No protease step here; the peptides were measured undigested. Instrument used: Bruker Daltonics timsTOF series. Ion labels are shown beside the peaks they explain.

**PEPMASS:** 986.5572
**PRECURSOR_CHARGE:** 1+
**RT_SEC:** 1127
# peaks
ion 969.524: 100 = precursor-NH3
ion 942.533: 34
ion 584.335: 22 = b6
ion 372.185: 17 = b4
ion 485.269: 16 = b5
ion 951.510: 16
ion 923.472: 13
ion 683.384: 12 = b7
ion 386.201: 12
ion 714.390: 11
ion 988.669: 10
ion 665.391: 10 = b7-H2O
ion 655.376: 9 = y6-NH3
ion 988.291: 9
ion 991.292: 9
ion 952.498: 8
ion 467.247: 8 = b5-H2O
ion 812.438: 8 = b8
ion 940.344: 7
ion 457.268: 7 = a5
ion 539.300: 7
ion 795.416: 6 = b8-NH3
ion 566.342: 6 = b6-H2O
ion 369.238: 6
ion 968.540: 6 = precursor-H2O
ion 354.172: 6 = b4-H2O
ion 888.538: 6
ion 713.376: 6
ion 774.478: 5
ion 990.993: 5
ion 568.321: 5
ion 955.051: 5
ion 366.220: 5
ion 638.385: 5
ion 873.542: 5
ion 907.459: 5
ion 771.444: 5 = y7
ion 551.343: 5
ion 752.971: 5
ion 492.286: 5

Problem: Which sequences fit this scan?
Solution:
* NTVGLVVER: 0.99

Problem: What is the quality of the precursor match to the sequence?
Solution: Using the theoretical m/z of 986.5629, one obtains an error of -5.8 ppm.

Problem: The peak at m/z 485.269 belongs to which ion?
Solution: m/z 485.269 is assigned as b5, that is, the first 5 residues (NTVGL), charge 1+.

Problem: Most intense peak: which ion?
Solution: m/z 969.524 is labelled precursor-NH3, which refers to the whole peptide after loss of ammonia.

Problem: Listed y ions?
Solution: y7.